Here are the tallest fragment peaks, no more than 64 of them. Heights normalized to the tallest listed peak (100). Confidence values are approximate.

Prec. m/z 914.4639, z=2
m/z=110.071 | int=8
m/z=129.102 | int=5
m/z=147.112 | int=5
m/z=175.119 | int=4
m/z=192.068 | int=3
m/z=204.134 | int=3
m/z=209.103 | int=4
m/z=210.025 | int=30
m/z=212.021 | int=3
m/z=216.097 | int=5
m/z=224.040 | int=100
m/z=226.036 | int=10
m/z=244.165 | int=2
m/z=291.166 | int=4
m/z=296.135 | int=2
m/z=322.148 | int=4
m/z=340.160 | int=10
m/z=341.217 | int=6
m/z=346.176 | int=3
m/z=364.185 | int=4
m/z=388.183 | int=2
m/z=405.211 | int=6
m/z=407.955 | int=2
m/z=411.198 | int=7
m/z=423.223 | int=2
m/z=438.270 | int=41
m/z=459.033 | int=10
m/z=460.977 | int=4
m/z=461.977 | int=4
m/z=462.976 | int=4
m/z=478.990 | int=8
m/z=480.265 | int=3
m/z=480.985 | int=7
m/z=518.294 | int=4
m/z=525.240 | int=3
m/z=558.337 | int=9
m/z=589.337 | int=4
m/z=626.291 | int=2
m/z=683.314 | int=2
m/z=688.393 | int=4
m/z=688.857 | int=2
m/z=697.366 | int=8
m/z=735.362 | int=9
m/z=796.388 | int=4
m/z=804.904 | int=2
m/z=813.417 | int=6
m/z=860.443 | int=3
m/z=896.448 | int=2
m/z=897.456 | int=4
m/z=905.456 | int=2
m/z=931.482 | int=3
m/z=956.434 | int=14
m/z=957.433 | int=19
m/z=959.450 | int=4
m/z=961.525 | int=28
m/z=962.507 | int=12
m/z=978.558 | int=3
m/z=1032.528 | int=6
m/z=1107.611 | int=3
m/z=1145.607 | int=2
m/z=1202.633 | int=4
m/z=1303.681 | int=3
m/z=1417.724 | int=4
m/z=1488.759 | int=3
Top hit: TTHANTGITAGDVALNSGK
Probability correct: 0.50
Alternatives: TTHANTGITAGDVAINSGK (0.50)
Observed mass: 1826.913 Da
Peak labels, assuming the first:
| m/z | ion |
|---|---|
| 147.112 | y(1) |
| 204.134 | y(2) |
| 291.166 | y(3) |
| 405.211 | y(4) |
| 518.294 | y(5) |
| 688.393 | y(7) |
| 860.443 | y(9) |
| 931.482 | y(10) |
| 1032.528 | y(11) |
| 1145.607 | y(12) |
| 1202.633 | y(13) |
| 1303.681 | y(14) |
| 1417.724 | y(15) |
| 1488.759 | y(16) |
| 813.417 | y(17)(2+) |
| 340.160 | b(3) |
| 411.198 | b(4) |
| 525.240 | b(5) |
| 626.291 | b(6) |
| 683.314 | b(7) |
| 796.388 | b(8) |
| 129.102 | y(1)-18 |
| 388.183 | y(4)-17 |
| 804.904 | y(17)-17(2+) |
| 322.148 | b(3)-18 |
| 905.456 | precursor-18(2+) |
| 110.071 | H immonium |

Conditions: Proteins were proteolysed with trypsin. Spectrometer: Q Exactive HF.